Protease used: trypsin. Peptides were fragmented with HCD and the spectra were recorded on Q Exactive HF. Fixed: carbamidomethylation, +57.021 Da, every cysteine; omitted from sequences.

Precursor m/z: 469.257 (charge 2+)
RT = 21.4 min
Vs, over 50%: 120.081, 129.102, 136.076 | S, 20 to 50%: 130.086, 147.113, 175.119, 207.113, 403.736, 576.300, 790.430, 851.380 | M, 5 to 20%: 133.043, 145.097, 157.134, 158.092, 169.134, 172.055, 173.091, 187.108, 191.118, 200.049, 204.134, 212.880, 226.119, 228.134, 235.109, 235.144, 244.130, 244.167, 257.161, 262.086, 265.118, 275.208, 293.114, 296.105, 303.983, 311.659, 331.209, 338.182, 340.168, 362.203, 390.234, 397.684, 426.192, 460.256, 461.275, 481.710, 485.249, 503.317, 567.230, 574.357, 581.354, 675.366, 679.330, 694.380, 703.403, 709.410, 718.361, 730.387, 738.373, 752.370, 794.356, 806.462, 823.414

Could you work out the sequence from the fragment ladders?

Precursor m/z = 469.257, charge = 2+, neutral mass = 936.499 Da.

We read the y series from the C-terminus, starting from water plus a proton (19.018):
y1 147.113: +128.095 = K
y ion 503.317: +356.204 = a stretch that the mass alone does not identify
y ion 574.357: +71.040 = A
y ion 703.403: +129.046 = E
y ion 790.430: +87.027 = S
What remains between the final y ion and the whole peptide (MH+)? 147.08 = F

That gives FSEA[356.204]K; these steps do not settle the rest.

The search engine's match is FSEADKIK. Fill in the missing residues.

DKI weighs 356.206, for the gap of 356.204.
Total: 936.492 Da calculated, 936.499 Da from the precursor.

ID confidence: very likely
Ions assigned: 147.113 [y1], 503.317 [y4], 574.357 [y5], 703.403 [y6], 790.430 [y7], 235.109 [b2], 129.102 [y1-H2O], 130.086 [y1-NH3], 207.113 [a2], 460.256 [prec-H2O²⁺], 120.081 [imm(F)]